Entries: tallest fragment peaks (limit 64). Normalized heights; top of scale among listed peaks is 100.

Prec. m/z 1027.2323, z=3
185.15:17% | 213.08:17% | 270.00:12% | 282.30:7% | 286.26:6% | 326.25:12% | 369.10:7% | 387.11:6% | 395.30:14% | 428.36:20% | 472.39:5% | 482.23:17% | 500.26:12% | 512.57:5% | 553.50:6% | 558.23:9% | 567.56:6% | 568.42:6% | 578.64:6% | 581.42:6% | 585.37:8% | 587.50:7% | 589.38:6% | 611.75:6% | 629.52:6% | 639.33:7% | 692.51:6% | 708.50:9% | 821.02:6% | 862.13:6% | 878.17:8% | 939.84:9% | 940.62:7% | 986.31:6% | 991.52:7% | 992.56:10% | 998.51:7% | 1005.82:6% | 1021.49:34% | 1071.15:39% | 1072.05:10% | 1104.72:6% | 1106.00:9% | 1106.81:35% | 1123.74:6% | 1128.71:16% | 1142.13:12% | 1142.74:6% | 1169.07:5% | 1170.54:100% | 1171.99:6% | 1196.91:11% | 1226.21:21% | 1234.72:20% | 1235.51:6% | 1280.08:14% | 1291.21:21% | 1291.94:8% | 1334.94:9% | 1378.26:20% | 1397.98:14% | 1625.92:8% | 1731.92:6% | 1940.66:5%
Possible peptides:
* VLLSSLQGAAVTSVQIDGVLHEFSSIPGVR - 90%
Monoisotopic mass: 3078.6713 Da
Error: +1.2 ppm
Intensity explained: 35%
Backbone bonds with an ion: 10 of 29
Source protein: DNA-directed RNA polymerase subunit alpha (rpoA, B7L0S5)
Location: 50-79
Protein's organism: Methylorubrum extorquens
Order taken from the database: V1-L2, L6-Q7, G8-A9, A10-Q15, I16-D17, G18-L20, E22-I26, P27-R30
Interpreted peaks: 185.15: a2, 213.08: b2, 326.25: b3, 395.30: b4-18, 428.36: y4, 472.39: a5, 482.23: b5-18, 500.26: b5, 991.52: y9, 1106.00: y21^2+, 1123.74: b12-17, 1128.71: y10, 1170.54: y23^2+, 1397.98: y13, 1625.92: y15

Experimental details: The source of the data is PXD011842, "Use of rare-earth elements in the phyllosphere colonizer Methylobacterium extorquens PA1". Taxon: Methylorubrum extorquens PA1. Sample conditions: strain: PA1; material: bacterial cells. Enzymatic digestion was performed using trypsin. The instrument in this experiment was Orbitrap Fusion; ions were fragmented by HCD. Expect fragment mass errors of up to 0.5 m/z.